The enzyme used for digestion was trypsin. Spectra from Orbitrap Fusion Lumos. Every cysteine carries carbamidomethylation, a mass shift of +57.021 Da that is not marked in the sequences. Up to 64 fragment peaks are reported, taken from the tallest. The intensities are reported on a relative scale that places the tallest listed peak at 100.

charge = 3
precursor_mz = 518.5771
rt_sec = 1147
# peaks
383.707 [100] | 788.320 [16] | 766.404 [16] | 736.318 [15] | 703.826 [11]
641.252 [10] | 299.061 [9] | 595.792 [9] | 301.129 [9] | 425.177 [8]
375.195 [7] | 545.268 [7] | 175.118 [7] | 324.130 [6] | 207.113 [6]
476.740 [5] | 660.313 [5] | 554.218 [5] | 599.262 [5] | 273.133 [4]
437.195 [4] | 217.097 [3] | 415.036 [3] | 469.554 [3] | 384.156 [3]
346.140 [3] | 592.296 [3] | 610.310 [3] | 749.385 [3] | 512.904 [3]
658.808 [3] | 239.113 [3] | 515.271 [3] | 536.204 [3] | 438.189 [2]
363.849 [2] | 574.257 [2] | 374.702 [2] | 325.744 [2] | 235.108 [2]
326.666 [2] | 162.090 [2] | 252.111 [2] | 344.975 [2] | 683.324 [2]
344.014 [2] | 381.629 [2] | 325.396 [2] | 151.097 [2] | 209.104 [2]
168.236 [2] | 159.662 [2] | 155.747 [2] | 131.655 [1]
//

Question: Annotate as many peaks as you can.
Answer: 175.118 (y1), 766.404 (y6), 383.707 (y6^2), 476.740 (y8^2), 545.268 (y9^2), 595.792 (y10^2), 660.313 (y11^2), 703.826 (y12^2), 469.554 (y12^3), 235.108 (b2), 788.320 (b7), 515.271 (y4-NH3), 326.666 (y5-NH3^2), 749.385 (y6-NH3), 374.702 (y6-H2O^2), 375.195 (y6-NH3^2), 217.097 (b2-H2O), 346.140 (b3-H2O), 207.113 (a2), 512.904 (precursor-NH3^3), 209.104 (int. HA), 239.113 (int. TH), 252.111 (int. HN), 324.130 (int. HAD), 425.177 (int. THAD), 592.296 (int. PHNSR)

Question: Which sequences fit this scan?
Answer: FSETHADPHNSRR (99%)